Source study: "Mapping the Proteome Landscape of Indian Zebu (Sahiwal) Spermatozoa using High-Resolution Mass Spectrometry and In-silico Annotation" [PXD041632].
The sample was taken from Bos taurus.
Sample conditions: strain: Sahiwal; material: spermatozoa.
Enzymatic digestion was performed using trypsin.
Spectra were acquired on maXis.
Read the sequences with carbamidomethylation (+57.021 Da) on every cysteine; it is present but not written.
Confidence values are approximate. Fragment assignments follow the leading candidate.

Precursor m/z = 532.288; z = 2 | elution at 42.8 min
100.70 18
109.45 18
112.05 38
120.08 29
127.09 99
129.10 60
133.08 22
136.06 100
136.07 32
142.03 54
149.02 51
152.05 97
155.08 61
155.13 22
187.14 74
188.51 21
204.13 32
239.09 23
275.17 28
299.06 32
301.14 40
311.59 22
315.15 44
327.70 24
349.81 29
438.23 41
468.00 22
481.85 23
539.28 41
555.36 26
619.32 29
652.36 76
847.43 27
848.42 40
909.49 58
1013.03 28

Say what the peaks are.
y2 = 204.13, y3 = 275.17, y4 = 438.23, y5 = 539.28, y6 = 652.36, y9 = 909.49, b2 = 155.08, y1-H2O = 129.10, a2 = 127.09, immonium Y = 136.07

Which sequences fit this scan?
GPSGLLTYAGK - confident

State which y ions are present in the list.
y2, y3, y4, y5, y6 and y9.

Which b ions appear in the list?
b2.

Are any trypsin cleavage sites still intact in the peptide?
Missed sites: 0.